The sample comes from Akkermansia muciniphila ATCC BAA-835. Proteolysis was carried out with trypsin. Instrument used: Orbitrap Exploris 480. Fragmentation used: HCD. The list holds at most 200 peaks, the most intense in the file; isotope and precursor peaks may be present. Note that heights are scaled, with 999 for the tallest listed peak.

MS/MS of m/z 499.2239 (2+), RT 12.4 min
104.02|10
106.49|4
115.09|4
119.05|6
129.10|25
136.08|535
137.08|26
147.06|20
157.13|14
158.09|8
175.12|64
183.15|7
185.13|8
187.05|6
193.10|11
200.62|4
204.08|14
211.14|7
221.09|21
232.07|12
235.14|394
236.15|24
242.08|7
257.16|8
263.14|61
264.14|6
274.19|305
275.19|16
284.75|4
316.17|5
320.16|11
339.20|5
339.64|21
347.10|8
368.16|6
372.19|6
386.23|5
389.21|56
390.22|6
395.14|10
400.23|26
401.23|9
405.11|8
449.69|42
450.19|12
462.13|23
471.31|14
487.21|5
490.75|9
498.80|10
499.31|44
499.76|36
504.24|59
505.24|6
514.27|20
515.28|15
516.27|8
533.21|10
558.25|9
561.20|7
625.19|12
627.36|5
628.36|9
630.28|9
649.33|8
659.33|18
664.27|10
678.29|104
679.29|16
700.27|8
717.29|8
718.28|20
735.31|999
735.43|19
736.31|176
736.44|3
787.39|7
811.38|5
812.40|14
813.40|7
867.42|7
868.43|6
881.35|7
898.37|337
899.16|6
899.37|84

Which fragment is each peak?
175.12 is y1 | 274.19 is y2 | 389.21 is y3 | 504.24 is y4 | 678.29 is y5 | 339.64 is y5 2+ | 735.31 is y6 | 368.16 is y6 2+ | 898.37 is y7 | 449.69 is y7 2+ | 263.14 is b2 | 320.16 is b3 | 158.09 is y1-NH3 | 257.16 is y2-NH3 | 372.19 is y3-NH3 | 487.21 is y4-NH3 | 717.29 is y6-H2O | 718.28 is y6-NH3 | 881.35 is y7-NH3 | 235.14 is a2 | 193.10 is int YG-CO | 204.08 is int GC[Propionamide]-CO | 221.09 is int YG | 232.07 is int GC[Propionamide] | 347.10 is int GC[Propionamide]D | 395.14 is int YGC[Propionamide] | 405.11 is int C[Propionamide]DD | 462.13 is int GC[Propionamide]DD | 136.08 is immonium Y | 137.08 is immonium Y 13C | 236.15 is a2 13C | 264.14 is b2 13C | 275.19 is y2 13C | 390.22 is y3 13C | 450.19 is y7 2+ 13C | 505.24 is y4 13C | 679.29 is y5 13C | 736.31 is y6 13C | 899.37 is y7 13C

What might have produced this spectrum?
VYGC[Propionamide]DDVR (90%)